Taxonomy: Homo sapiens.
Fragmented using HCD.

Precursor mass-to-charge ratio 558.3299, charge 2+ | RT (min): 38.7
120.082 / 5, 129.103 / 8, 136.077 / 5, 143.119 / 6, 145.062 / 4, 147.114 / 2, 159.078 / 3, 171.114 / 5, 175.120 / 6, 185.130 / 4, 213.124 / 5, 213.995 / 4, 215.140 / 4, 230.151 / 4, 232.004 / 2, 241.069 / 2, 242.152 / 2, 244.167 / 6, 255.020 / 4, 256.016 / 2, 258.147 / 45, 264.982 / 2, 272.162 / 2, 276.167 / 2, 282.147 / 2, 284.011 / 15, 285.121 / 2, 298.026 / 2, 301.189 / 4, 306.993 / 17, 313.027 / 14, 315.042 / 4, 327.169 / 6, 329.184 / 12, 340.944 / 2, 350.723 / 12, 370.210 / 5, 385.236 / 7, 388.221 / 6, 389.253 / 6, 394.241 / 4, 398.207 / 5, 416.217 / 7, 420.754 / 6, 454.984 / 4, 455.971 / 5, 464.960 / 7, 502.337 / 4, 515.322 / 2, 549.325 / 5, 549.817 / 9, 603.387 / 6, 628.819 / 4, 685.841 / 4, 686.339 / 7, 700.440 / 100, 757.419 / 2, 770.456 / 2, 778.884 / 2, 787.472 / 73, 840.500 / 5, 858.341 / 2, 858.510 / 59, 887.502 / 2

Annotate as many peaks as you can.
143.119: int. GL-28, 145.062: b2, 159.078: int. AS, 171.114: int. GL, 175.120: y1, 185.130: int. LA, 215.140: int. TI, 230.151: a3, 242.152: int. GLA, 258.147: b3, 272.162: int. LAS, 276.167: y2, 301.189: a4, 329.184: b4, 350.723: y6(2+), 385.236: y7-18(2+), 388.221: a5, 389.253: y3, 394.241: y7(2+), 398.207: b5-18, 416.217: b5, 420.754: y8-18(2+), 502.337: y4, 549.325: p-18(2+), 549.817: p-17(2+), 603.387: y5, 700.440: y6, 787.472: y7, 840.500: y8-18, 858.510: y8

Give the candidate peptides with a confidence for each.
SGLASPTIITR
How sure: 99%
Alternatives: none in contention

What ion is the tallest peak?
It is y6 at m/z 700.440: the last 6 residues (PTIITR), charge 1+.

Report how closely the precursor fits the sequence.
The computed m/z is 558.3246; the error is therefore +9.5 ppm.

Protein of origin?
Down syndrome critical region protein 4 (DSCR4, P56555), residues 69 to 79.

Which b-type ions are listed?
b2, b3, b4 and b5.